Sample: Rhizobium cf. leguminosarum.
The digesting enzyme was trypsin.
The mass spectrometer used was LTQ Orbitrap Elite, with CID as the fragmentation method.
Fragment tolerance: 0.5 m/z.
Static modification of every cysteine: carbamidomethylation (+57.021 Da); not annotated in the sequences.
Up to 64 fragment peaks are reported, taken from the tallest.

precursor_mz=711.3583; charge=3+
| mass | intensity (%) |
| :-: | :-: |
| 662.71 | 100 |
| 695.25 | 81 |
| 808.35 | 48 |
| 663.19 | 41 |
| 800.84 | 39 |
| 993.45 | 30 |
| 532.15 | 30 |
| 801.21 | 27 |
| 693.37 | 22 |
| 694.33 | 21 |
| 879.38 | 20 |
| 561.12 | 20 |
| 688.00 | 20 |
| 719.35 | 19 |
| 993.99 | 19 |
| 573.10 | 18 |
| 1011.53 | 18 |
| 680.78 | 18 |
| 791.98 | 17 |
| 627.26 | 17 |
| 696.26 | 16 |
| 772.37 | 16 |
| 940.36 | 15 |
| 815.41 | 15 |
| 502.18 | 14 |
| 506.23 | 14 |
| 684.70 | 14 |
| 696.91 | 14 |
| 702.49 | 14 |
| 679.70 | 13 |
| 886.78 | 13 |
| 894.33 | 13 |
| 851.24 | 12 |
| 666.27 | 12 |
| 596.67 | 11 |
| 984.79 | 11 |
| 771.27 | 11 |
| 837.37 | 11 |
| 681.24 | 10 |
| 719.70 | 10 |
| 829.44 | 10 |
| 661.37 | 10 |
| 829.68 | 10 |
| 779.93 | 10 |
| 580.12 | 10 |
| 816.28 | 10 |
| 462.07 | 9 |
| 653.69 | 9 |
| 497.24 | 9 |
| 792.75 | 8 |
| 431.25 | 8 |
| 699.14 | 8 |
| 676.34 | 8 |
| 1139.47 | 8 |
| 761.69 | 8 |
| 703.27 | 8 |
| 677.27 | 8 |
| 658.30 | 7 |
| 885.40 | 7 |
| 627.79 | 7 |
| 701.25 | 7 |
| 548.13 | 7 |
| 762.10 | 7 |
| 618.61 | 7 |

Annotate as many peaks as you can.
532.15: y5
695.25: y6
808.35: y7
879.38: y8
993.45: y9
596.67: y11++
680.78: y13++
772.37: b7
940.36: b9
1011.53: b10
506.23: b10++
1139.47: b11
627.26: b12++
662.71: b13++
719.35: b14++
800.84: b15++
829.44: b16++
894.33: b17++
791.98: b15-H2O++
497.24: y9++ or b10-H2O++
561.12: y10++ or b11-H2O++
696.26: y6 M+1

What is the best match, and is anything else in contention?
KVQETADPAAQNAIYGEAQK (confidence 99%)

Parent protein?
ABC transporter substrate-binding protein (A4A59_17475, A0A154IIV2, Rhizobium leguminosarum), residues 446 to 465; number of other genes with the same peptide: 5.

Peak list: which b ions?
b7, b9, b10, b11, b12, b13, b14, b15, b16 and b17.